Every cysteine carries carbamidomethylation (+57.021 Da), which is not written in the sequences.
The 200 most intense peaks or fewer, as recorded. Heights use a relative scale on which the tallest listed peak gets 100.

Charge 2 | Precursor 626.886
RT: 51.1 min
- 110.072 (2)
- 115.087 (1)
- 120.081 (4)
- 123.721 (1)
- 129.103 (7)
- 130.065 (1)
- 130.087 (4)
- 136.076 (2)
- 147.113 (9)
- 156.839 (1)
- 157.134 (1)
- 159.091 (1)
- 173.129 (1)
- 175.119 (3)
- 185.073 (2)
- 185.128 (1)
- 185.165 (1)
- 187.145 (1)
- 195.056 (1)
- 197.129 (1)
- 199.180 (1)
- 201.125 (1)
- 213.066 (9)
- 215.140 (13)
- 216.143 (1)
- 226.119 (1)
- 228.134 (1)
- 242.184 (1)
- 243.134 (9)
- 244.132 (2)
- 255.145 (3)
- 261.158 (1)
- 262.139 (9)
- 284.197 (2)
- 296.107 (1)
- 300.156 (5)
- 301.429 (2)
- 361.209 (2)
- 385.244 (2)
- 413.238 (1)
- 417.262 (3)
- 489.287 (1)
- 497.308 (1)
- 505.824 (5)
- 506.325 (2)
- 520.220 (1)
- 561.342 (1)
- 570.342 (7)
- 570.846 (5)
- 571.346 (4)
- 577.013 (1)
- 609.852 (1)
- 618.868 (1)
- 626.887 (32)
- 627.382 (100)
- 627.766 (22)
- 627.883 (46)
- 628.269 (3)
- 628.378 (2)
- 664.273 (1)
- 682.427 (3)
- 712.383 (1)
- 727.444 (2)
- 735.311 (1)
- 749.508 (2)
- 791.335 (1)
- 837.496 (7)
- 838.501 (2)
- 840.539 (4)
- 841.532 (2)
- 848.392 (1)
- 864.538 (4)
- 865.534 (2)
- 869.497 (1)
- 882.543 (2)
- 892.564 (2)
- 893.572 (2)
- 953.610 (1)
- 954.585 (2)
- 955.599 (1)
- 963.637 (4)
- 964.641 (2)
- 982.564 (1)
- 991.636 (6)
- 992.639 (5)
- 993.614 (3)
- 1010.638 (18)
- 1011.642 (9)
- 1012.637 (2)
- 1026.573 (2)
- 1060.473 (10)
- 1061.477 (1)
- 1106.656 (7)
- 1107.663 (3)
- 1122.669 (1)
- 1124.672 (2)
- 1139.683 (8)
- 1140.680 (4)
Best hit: IEGLLRPLVDK (prob. 0.99)
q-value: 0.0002
From protein: Delta-aminolevulinic acid dehydratase (alad, Q568L9)
Species: Danio rerio
Measured neutral mass: 1251.757 Da
Fragment matches: y1-H2O at 129.10, y1-NH3 at 130.09, y1 at 147.11, a2 at 215.14, a2 iso1 at 216.14, b2 at 243.13, y2-H2O at 244.13, y2 at 262.14, int. GLL at 284.20, b3 at 300.16, y3 at 361.21, a4 at 385.24, b4 at 413.24, y9-NH3²⁺ at 497.31, y9²⁺ at 505.82, y9²⁺ iso1 at 506.33, y10-H2O²⁺ at 561.34, y10²⁺ at 570.34, y10²⁺ iso1 at 570.85, y10²⁺ iso2 at 571.35, parent²⁺ at 626.89, b6 at 682.43, y6 at 727.44, y7 at 840.54, b8 at 892.56, b8 iso1 at 893.57, y8 at 953.61, a9 at 963.64, a9 iso1 at 964.64, b9 at 991.64, b9 iso1 at 992.64, y9-NH3 at 993.61, y9 at 1010.64, y9 iso1 at 1011.64, y9 iso2 at 1012.64, b10 at 1106.66, b10 iso1 at 1107.66, y10-NH3 at 1122.67, y10 at 1139.68, y10 iso1 at 1140.68

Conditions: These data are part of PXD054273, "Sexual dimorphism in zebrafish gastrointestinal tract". Taxon: Danio rerio. Recorded for this sample: material: gastrointestinal tract. Proteins were digested with trypsin. Data were collected with HCD fragmentation on Q Exactive HF.